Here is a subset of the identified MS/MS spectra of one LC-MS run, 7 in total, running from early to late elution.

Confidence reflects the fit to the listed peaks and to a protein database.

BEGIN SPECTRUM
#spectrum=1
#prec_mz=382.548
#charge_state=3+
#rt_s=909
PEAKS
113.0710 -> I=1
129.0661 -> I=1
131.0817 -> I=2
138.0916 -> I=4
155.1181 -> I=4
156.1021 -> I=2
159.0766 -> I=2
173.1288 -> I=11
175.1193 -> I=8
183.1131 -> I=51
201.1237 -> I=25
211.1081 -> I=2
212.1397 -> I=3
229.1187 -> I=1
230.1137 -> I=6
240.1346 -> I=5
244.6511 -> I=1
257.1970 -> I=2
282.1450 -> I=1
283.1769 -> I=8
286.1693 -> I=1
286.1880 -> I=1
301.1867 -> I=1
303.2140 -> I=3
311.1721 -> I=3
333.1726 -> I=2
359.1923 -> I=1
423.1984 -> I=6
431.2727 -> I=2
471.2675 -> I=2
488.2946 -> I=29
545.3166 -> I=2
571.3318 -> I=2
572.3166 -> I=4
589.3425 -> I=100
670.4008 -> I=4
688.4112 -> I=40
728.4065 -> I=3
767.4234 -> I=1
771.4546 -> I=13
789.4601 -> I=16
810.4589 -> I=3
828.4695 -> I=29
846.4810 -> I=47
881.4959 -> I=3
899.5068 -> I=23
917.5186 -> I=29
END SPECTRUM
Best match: EVAGTVTGQKR (confidence 0.99)
Mods: none
Share of listed intensity explained: 78%
Cleavages seen: 9 of 10
Source protein: N(6)-adenosine-methyltransferase catalytic subunit METTL3 (METTL3, Q86U44)
Protein positions: 168-178
Matched peaks: 129.0661 (internal AG), 131.0817 (internal GT-CO), 159.0766 (internal GT), 175.1193 (y1), 201.1237 (a2), 211.1081 (b2-H2O), 229.1187 (b2), 230.1137 (internal AGT), 244.6511 (y4²⁺), 282.1450 (b3-H2O), 286.1693 (y5-H2O²⁺), 286.1880 (y2-NH3), 303.2140 (y2), 359.1923 (internal GTVT), 431.2727 (y3), 471.2675 (y4-NH3), 488.2946 (y4), 571.3318 (y5-H2O), 572.3166 (y5-NH3), 589.3425 (y5), 670.4008 (y6-H2O), 688.4112 (y6), 771.4546 (y7-H2O), 789.4601 (y7), 828.4695 (y8-H2O), 846.4810 (y8), 899.5068 (y9-H2O), 917.5186 (y9)

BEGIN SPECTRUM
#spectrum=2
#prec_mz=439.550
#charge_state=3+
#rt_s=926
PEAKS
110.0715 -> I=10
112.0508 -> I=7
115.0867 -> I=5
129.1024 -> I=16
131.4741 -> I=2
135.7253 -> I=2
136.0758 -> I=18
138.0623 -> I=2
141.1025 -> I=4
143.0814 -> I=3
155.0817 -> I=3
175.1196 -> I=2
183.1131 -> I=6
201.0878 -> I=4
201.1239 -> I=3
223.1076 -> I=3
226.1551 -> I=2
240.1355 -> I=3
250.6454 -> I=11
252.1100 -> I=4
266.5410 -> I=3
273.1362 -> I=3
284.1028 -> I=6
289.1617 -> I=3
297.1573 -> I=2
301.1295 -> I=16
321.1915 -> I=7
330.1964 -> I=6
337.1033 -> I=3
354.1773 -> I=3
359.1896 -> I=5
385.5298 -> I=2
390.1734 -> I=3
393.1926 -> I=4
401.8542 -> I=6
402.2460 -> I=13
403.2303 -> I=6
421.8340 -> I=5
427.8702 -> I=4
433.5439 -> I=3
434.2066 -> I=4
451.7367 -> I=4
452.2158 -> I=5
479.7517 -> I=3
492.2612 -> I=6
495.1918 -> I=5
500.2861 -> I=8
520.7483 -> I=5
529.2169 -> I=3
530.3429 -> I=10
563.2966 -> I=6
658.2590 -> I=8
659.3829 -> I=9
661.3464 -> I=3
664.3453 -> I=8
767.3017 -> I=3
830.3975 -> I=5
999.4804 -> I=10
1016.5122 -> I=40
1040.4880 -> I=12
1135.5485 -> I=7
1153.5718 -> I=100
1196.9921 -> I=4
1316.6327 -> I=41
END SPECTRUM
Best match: YHNNEEKNRL (confidence 0.99)
Mods: none
Share of listed intensity explained: 60%
Cleavages seen: 7 of 9
Source protein: SPRY domain-containing protein 7 (SPRYD7, Q5W111)
Protein positions: 109-118
Matched peaks: 110.0715 (imm H), 136.0758 (imm Y), 252.1100 (internal HN), 273.1362 (a2), 301.1295 (b2), 321.1915 (y5-H2O²⁺), 330.1964 (y5²⁺), 402.2460 (y3), 433.5439 (p-H2O³⁺), 451.7367 (y7²⁺), 495.1918 (internal HNNE), 529.2169 (b4), 530.3429 (y4), 658.2590 (b5), 659.3829 (y5), 999.4804 (y8-NH3), 1016.5122 (y8), 1153.5718 (y9), 1316.6327 (p)

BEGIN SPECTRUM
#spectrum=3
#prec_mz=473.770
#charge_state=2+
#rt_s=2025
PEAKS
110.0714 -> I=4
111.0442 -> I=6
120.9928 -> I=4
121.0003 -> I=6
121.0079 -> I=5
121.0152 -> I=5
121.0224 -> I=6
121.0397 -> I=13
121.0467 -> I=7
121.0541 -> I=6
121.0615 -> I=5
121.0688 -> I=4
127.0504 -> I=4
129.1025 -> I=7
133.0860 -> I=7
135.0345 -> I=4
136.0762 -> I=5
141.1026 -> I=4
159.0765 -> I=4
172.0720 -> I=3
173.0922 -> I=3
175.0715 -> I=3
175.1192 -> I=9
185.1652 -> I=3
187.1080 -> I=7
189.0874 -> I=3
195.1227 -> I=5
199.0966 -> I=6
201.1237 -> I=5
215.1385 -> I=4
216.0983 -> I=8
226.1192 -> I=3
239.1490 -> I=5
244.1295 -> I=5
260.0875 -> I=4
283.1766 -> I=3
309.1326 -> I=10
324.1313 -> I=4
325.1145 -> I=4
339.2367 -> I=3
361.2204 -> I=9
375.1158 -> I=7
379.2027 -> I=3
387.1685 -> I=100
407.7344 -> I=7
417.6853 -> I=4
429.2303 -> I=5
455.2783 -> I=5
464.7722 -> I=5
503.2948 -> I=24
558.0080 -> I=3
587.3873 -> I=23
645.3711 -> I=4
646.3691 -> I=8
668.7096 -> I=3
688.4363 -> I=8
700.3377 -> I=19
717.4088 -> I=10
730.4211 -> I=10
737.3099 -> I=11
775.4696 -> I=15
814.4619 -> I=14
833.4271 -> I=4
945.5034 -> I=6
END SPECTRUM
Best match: GNSTIIVSR (confidence 0.90)
Mods: none
Share of listed intensity explained: 13%
Cleavages seen: 5 of 8
Source protein: E3 ubiquitin-protein ligase HUWE1 (HUWE1, Q7Z6Z7)
Protein positions: 2363-2371
Matched peaks: 172.0720 (b2), 175.1192 (y1), 361.2204 (y3), 587.3873 (y5), 688.4363 (y6), 775.4696 (y7)

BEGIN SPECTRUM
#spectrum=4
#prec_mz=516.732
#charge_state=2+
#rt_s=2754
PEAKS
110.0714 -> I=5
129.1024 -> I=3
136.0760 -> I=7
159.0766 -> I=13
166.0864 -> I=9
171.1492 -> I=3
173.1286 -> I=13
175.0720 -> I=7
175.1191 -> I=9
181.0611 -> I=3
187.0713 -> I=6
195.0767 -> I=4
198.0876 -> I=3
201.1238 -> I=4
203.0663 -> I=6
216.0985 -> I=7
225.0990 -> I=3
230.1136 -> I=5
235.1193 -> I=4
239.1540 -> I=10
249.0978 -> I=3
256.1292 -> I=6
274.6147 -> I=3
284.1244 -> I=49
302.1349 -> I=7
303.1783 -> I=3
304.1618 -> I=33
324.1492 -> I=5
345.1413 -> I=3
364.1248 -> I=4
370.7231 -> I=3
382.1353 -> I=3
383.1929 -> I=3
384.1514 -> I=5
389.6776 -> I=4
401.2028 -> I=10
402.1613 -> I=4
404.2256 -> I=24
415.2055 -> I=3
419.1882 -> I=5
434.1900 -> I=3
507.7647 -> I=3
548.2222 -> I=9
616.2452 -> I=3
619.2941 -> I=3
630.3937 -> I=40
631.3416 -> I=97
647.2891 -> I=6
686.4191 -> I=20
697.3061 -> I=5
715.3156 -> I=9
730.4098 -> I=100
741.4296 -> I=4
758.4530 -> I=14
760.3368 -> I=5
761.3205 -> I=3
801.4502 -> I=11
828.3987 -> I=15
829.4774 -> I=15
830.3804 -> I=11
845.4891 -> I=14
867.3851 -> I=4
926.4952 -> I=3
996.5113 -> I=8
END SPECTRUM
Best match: SHEGHVYGF (confidence 0.90)
Mods: none
Share of listed intensity explained: 7%
Cleavages seen: 4 of 8
Source protein: Regulator of chromosome condensation (RCC1, P18754)
Protein positions: 256-264
Matched peaks: 110.0714 (imm H), 136.0760 (imm Y), 166.0864 (y1), 225.0990 (b2), 274.6147 (b5²⁺), 324.1492 (b6²⁺), 434.1900 (b8²⁺), 548.2222 (b5), 619.2941 (a6), 647.2891 (b6)
Further peaks fit a co-eluting peptide: DSVVIVDER (2+, m/z 516.27): 175.1191 (y1), 203.0663 (b2), 302.1349 (b3), 304.1618 (y2), 401.2028 (b4), 419.1882 (y3), 631.3416 (y5), 730.4098 (y6), 829.4774 (y7)

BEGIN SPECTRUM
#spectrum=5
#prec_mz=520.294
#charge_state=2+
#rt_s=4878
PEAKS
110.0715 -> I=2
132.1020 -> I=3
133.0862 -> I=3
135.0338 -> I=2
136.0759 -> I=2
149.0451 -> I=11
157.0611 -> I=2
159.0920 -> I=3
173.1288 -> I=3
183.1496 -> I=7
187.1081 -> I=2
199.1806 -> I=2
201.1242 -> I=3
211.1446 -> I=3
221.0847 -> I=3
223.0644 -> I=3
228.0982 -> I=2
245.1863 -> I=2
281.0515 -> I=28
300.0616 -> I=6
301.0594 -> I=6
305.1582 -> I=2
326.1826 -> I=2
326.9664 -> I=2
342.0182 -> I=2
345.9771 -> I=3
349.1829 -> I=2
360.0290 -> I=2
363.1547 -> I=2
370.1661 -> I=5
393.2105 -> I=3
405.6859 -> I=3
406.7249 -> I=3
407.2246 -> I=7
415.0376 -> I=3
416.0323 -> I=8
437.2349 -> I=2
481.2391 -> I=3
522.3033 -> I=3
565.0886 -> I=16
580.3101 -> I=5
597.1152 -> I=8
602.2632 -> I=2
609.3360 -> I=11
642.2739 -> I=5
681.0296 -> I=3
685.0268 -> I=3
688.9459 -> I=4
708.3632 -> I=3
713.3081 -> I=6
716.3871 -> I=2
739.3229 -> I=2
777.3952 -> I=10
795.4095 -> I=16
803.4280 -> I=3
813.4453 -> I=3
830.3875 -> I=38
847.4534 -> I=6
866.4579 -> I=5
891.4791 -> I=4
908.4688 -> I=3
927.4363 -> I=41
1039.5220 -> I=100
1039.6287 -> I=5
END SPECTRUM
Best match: THELVQSLI (confidence 0.90)
Mods: none
Share of listed intensity explained: 10%
Cleavages seen: 5 of 8
Matched peaks: 110.0715 (imm H), 132.1020 (y1), 245.1863 (y2), 481.2391 (b4), 580.3101 (b5), 708.3632 (b6), 777.3952 (b7-H2O), 795.4095 (b7), 908.4688 (b8)

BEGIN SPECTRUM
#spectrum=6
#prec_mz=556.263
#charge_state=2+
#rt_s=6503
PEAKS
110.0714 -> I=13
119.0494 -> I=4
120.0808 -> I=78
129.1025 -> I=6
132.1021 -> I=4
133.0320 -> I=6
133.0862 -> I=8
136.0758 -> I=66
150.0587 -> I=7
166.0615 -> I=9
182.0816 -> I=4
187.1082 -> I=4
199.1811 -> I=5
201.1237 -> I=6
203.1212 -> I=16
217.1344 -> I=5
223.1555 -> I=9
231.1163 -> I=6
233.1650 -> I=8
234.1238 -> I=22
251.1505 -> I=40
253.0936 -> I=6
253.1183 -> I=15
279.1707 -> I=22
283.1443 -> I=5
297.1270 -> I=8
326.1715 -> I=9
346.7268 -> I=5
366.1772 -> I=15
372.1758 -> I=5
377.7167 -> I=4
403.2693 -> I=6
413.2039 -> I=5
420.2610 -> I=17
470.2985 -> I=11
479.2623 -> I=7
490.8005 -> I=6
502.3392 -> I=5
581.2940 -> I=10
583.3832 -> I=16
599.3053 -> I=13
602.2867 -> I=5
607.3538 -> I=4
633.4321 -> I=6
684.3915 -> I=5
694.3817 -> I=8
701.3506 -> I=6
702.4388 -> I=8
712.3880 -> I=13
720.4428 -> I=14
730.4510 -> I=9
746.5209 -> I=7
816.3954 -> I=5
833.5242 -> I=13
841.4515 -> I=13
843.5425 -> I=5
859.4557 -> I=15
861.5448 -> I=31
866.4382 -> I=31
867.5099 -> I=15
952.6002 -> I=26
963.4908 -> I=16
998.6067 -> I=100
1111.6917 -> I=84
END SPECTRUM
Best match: MVIEEVNFM (confidence 0.90)
Mods: none
Share of listed intensity explained: 13%
Cleavages seen: 5 of 8
Source protein: Shootin-1 (SHTN1, A0MZ66)
Protein positions: 61-69
Matched peaks: 120.0808 (imm F), 150.0587 (y1), 203.1212 (a2), 231.1163 (b2), 297.1270 (y2), 602.2867 (b5), 701.3506 (b6)
Further peaks fit a co-eluting peptide: IHDIKLLFL (2+, m/z 556.35): 132.1021 (y1), 251.1505 (b2), 279.1707 (y2), 366.1772 (b3), 479.2623 (b4), 607.3538 (b5), 633.4321 (y5), 720.4428 (b6), 746.5209 (y6), 833.5242 (b7), 861.5448 (y7), 998.6067 (y8)

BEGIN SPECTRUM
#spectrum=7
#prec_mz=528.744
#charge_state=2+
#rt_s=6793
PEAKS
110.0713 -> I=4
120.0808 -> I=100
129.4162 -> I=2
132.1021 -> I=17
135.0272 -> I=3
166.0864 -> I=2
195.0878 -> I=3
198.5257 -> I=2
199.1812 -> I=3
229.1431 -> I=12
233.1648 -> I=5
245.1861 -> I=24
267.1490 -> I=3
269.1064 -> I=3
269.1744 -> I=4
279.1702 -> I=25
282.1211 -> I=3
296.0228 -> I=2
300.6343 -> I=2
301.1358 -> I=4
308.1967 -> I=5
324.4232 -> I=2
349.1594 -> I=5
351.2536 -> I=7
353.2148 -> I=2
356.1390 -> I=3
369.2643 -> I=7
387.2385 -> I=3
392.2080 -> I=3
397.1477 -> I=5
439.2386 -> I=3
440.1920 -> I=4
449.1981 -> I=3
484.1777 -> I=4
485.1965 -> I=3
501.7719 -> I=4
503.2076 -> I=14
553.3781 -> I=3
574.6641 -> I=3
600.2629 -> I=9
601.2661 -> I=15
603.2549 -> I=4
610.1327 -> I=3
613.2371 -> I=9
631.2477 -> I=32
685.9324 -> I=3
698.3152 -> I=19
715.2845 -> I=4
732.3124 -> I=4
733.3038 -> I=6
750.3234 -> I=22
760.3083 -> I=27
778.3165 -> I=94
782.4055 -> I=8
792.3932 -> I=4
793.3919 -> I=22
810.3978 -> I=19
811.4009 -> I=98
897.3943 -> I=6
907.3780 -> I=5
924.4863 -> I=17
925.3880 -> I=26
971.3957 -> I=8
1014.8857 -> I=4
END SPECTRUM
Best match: GHSDSFFFI (confidence 0.99)
Mods: none
Share of listed intensity explained: 50%
Cleavages seen: 7 of 8
Source protein: Insulin receptor substrate 2 (IRS2, Q9Y4H2)
Protein positions: 249-257
Matched peaks: 110.0713 (imm H), 120.0808 (imm F), 132.1021 (y1), 195.0878 (b2), 279.1702 (y2), 282.1211 (b3), 397.1477 (b4), 484.1777 (b5), 603.2549 (a6), 613.2371 (b6-H2O), 631.2477 (b6), 750.3234 (a7), 760.3083 (b7-H2O), 778.3165 (b7), 897.3943 (a8), 907.3780 (b8-H2O), 925.3880 (b8)
Further peaks fit a co-eluting peptide: MHSFPPLLL (2+, m/z 527.79): 245.1861 (y2), 269.1064 (b2), 356.1390 (b3), 503.2076 (b4), 600.2629 (b5), 810.3978 (b7)

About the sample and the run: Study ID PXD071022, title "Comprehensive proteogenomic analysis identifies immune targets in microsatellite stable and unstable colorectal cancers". The origin of the sample is Homo sapiens. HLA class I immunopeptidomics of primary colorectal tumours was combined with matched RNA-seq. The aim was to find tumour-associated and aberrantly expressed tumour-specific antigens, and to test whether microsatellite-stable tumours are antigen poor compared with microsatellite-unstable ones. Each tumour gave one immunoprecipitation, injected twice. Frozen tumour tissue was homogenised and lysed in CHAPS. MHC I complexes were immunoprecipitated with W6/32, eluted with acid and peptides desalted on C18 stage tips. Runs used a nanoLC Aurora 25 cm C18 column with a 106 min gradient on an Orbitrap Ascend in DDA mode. The sample: material: primary tumor tissue (colon); clinical group: colorectal adenocarcinoma; extract: HLA class I peptides (W6/32 immunoprecipitation). No enzymatic digestion preceded the measurement of these peptides. Measured on Orbitrap Ascend.